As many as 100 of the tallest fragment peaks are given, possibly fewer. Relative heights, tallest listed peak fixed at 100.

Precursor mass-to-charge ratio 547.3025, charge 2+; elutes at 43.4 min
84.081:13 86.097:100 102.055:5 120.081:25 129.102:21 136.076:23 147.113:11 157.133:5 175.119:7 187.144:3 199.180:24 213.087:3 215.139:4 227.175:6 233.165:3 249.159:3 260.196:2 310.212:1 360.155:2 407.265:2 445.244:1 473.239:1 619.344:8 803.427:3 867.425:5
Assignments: 147.11 (y1 +K), 260.20 (y2 +L), 407.27 (y3 +F), 619.34 (y5 +PD), 867.43 (y7 +TM[+15.9949]), 227.18 (b2 +II), 129.10 (y1-18), 803.43 (y7-64), 310.21 (b3-18), 199.18 (a2), 187.14 (internal-IT-28), 213.09 (internal-PD), 215.14 (internal-IT), 360.16 (internal-PDF), 473.24 (internal-PDFL), 84.08 (imm K-17), 86.10 (imm L/I), 120.08 (imm F)
Best candidate: IITM[+15.9949]PDFLK
Certainty: 0.99
Molecular formula: C51H84N10O14S
Monoisotopic mass: 1092.5889 Da
Cleavages seen: 5 of 8
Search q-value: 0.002

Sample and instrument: Enzyme: trypsin. The measurements were made on Q Exactive HF.